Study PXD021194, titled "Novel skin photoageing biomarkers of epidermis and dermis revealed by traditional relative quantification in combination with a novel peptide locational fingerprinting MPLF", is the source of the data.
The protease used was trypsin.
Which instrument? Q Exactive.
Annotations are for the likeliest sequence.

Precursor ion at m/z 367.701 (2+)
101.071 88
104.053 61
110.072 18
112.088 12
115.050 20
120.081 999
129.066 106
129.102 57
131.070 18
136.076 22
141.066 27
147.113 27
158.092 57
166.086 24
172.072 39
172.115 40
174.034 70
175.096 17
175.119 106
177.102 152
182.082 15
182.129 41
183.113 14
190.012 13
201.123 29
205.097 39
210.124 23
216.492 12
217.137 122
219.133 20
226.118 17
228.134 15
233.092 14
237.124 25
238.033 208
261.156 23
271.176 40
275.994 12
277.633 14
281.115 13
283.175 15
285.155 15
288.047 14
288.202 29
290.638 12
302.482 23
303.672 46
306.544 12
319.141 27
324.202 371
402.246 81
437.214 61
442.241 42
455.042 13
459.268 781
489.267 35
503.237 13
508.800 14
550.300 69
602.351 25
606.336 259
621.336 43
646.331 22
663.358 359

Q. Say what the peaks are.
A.
175.119: y1 +R
288.202: y2 +L
402.246: y3 +N
459.268: y4 +G
606.336: y5 +F
303.672: y5(2+)
663.358: y6 +G
129.066: b2 +AG
158.092: y1-NH3
271.176: y2-NH3
442.241: y4-NH3
646.331: y6-NH3
101.071: a2
172.072: int(GN)
177.102: int(GF-CO)
205.097: int(GF)
228.134: int(NL)
285.155: int(GNL)
319.141: int(FGN)
112.088: immonium R-NH3
120.081: immonium F

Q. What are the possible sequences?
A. AGFGNLR
Certainty: 99%

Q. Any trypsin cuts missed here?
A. There are none.

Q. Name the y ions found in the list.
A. y1, y2, y3, y4, y5 and y6.

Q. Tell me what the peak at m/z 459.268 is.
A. m/z 459.268 = y4; the last 4 residues (GNLR), charge 1+.